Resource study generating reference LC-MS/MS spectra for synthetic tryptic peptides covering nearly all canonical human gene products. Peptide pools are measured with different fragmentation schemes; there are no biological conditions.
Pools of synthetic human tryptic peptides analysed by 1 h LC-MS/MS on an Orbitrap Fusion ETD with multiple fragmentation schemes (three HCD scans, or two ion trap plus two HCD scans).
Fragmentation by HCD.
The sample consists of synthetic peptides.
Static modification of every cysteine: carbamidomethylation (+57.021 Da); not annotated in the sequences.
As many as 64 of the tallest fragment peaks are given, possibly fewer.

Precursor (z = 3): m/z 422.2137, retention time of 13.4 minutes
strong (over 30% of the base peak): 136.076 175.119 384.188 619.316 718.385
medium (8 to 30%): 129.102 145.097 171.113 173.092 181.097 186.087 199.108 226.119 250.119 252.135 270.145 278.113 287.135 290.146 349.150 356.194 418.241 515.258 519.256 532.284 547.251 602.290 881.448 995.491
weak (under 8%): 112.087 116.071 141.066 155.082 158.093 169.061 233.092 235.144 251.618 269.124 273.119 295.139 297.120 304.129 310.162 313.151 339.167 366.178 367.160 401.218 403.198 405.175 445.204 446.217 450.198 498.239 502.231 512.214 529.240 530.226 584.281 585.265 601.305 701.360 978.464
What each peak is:
  175.119 y1
  290.146 y2
  418.241 y3
  532.284 y4
  619.316 y5
  310.162 y5²⁺
  718.385 y6
  881.448 y7
  995.491 y8
  199.108 b2
  270.145 b3
  384.188 b4
  547.251 b5
  158.093 y1-NH3
  273.119 y2-NH3
  401.218 y3-NH3
  515.258 y4-NH3
  601.305 y5-H2O
  602.290 y5-NH3
  701.360 y6-NH3
  978.464 y8-NH3
  181.097 b2-H2O
  252.135 b3-H2O
  366.178 b4-H2O
  367.160 b4-NH3
  529.240 b5-H2O
  530.226 b5-NH3
  171.113 a2
  356.194 a4
  519.256 a5
  145.097 int TA-CO
  155.082 int TA-H2O
  173.092 int TA
  186.087 int AN
  250.119 int NY-CO
  269.124 int TAN-H2O
  278.113 int NY
  287.135 int TAN
  349.150 int ANY
  445.204 int SNKD
  450.198 int TANY
  112.087 Imm-R-NH3
  136.076 Imm-Y
Possible sequences:
1. PTANYVSNKDR: 0.99
PTMs: none
Monoisotopic mass: 1263.6208 Da
Bonds covered: 9 of 10
Neutral mass: 1263.619 Da
Residues whose order the peaks leave open: P1-T2